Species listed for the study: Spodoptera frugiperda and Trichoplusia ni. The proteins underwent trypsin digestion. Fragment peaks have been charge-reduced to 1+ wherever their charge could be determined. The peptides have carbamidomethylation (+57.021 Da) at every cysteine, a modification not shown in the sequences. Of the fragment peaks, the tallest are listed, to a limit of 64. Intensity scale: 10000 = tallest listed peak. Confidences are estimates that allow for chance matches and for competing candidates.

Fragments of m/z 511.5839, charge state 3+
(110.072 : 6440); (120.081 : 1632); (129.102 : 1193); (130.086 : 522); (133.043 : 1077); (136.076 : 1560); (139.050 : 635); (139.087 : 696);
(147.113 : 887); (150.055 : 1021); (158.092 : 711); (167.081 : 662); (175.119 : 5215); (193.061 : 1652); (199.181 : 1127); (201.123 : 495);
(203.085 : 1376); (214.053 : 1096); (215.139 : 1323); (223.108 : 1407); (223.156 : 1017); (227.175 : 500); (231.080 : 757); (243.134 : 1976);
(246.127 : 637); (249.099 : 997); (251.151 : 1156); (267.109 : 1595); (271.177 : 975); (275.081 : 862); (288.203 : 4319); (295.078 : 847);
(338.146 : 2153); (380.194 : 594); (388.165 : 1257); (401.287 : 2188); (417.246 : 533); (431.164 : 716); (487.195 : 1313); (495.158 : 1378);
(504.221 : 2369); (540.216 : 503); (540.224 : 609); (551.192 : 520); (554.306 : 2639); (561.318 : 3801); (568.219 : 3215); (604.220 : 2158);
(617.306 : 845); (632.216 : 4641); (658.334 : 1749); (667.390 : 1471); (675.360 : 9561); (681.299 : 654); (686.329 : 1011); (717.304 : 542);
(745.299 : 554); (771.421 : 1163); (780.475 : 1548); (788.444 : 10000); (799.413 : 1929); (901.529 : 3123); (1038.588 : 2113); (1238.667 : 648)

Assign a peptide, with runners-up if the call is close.
M(ox)M(ox)AEHILNCILR, probability 0.99

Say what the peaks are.
788.444 is y6, 675.360 is y5, 110.072 is immonium H, 175.119 is y1, 632.216 is b5, 288.203 is y2, 561.318 is y4, 568.219 is b5-64, 901.529 is y7, 401.287 is y3, 604.220 is a5, 338.146 is internal AEH, 1038.588 is y8, 658.334 is y5-17, 267.109 is internal EH, 495.158 is b4, 388.165 is internal LNC, 771.421 is y6-17, 251.151 is internal HI, 199.181 is internal IL-28, 133.043 is immonium C(cam), 223.156 is internal HI-28, 249.099 is internal EH-18, 271.177 is y2-17, 275.081 is internal NC, 295.078 is b2, 231.080 is b2-64, 158.092 is y1-17, 681.299 is b6-64, 1238.667 is y10, 380.194 is internal EHI, 745.299 is b6, 717.304 is a6, 227.175 is internal IL

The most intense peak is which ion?
Peak m/z 788.444 -> y6: the last 6 residues (LNCILR), charge 1+.